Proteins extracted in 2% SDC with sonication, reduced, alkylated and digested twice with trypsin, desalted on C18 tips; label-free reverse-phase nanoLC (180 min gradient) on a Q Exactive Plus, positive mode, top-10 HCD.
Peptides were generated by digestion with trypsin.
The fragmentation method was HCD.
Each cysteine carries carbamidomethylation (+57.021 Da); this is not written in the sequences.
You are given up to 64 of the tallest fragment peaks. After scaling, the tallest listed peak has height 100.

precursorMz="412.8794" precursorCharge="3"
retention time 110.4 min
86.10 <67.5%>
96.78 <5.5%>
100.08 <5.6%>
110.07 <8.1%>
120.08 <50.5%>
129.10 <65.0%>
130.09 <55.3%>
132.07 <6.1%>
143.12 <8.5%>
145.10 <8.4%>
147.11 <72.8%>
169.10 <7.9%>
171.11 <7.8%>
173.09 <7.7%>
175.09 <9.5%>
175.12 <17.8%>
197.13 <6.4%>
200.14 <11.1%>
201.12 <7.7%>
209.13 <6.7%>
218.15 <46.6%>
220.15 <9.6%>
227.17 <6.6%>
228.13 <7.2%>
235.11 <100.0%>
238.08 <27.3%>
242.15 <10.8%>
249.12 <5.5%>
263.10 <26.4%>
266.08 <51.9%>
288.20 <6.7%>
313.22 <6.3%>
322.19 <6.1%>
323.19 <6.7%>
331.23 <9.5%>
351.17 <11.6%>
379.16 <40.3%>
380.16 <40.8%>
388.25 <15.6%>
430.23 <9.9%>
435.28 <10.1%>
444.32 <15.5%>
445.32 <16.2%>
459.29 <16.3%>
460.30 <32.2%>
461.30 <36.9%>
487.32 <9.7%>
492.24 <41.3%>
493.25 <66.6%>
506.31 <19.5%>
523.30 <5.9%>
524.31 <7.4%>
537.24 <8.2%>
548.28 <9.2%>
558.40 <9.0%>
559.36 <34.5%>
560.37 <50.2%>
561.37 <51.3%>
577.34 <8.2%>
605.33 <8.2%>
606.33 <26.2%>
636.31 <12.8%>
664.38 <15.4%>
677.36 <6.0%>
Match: ATSDPTSAAFLR [almost certain, 99%]
Share of listed intensity explained: 14% | Bonds covered: 6 of 11 | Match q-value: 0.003 | Stretches of unproven order: A1-T2, S3-T6, A9-F10
Peak assignments: 86.10 imm(L/I) | 120.08 imm(F) | 145.10 a2 | 173.09 b2 | 175.12 y1 | 288.20 y2 | 506.31 y4 | 577.34 y5 | 664.38 y6